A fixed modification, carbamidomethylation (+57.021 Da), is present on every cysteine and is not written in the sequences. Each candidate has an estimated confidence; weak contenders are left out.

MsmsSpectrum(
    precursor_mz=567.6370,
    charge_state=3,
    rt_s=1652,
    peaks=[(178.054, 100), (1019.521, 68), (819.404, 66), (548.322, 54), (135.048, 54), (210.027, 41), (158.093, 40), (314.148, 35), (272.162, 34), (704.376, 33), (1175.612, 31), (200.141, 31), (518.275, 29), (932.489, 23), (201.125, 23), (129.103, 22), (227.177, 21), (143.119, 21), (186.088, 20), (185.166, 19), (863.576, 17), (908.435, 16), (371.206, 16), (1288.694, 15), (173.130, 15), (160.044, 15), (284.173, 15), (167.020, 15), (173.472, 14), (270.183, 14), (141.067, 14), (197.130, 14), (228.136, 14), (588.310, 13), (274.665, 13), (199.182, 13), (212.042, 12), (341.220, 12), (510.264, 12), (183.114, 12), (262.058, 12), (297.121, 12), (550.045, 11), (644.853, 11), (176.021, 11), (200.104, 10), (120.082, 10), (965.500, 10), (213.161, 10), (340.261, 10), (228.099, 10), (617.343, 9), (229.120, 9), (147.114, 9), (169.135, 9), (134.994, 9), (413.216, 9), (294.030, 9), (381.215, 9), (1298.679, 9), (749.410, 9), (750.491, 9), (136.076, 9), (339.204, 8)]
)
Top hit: NAQVLGVSIDSVFSHK
Est. probability: 0.99
Not ruled out: -
Modified residues: none; Elemental formula: C75H121N21O24; Monoisotopic mass: 1699.8893 Da; Error: -0.1 ppm; Explained intensity: 42%; Bond coverage: 13 of 15; From protein: Alkyl hydroperoxide reductase C (KsCSTR_48660, A0A6G7GY51)
Explained peaks: y1 (147.11), y2 (284.17), y3 (371.21), y4 (518.28), y5 (617.34), y6 (704.38), y7 (819.40), y8 (932.49), y9 (1019.52), y9++ (510.26), y11 (1175.61), y11++ (588.31), y12 (1288.69), y12++ (644.85), b2 (186.09), b3 (314.15), b4 (413.22), y1-H2O (129.10), y14-H2O++ (749.41), b3-NH3 (297.12), a2 (158.09), int VLG (270.18), int QVL (341.22), imm(F) (120.08)

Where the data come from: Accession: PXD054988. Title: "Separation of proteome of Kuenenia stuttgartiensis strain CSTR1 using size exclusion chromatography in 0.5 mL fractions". In terms of species, the sample is from Candidatus Kuenenia stuttgartensis. Experimental condition: run type: fraction series; strain: CSTR1; material: cell extract; extract: size exclusion fraction F18 (0.5 mL); fraction: F18. Digested with trypsin. Instrument = Orbitrap Fusion; fragmentation = HCD.